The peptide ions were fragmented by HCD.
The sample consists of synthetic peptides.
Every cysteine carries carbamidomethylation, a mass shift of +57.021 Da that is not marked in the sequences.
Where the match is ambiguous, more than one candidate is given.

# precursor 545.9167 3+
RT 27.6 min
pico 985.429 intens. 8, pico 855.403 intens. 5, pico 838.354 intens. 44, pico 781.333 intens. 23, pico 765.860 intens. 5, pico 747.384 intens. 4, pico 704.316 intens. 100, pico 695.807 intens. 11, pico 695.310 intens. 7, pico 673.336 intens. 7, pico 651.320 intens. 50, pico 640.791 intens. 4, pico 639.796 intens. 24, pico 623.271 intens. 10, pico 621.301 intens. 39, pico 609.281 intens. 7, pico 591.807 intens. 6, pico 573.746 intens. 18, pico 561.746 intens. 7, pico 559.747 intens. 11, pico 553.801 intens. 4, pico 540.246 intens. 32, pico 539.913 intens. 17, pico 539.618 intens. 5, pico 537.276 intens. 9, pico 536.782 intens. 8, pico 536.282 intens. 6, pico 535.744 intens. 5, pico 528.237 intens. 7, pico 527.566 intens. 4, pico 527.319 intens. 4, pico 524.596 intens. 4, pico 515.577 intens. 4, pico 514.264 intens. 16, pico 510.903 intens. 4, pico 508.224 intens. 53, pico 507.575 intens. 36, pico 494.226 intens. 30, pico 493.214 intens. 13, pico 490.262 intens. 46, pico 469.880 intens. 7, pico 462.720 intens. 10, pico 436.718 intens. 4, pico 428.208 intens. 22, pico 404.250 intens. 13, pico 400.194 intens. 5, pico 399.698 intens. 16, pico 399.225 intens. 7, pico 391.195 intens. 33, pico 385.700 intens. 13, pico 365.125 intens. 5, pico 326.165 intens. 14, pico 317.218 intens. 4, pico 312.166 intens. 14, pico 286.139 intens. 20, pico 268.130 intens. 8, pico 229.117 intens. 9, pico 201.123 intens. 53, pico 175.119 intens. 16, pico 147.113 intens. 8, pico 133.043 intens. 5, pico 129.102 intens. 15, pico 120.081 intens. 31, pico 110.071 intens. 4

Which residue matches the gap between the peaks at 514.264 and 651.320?
The gap equals 137.056 and corresponds to histidine (H), which has a residue mass of 137.059.

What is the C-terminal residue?
Residue: arginine (R).

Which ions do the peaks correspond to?
110.071: Imm-H, 120.081: Imm-F, 133.043: Imm-C(cam), 175.119: y1, 201.123: a2, 229.117: b2, 326.165: b5^2+, 391.195: y3, 399.698: b6^2+, 428.208: b7^2+, 469.880: y11^3+, 490.262: y4, 493.214: y8^2+, 507.575: y12^3+, 508.224: b8^2+, 514.264: b4, 539.913: precursor-18^3+, 540.246: precursor-17^3+, 561.746: y9^2+, 573.746: b9^2+, 621.301: y5, 623.271: b10^2+, 639.796: y10^2+, 651.320: b5, 695.310: y11-18^2+, 695.807: y11-17^2+, 704.316: y11^2+, 781.333: y6, 838.354: y7, 855.403: b7, 985.429: y8

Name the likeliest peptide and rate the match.
DIERHFGCMVSER
Posterior probability: 99%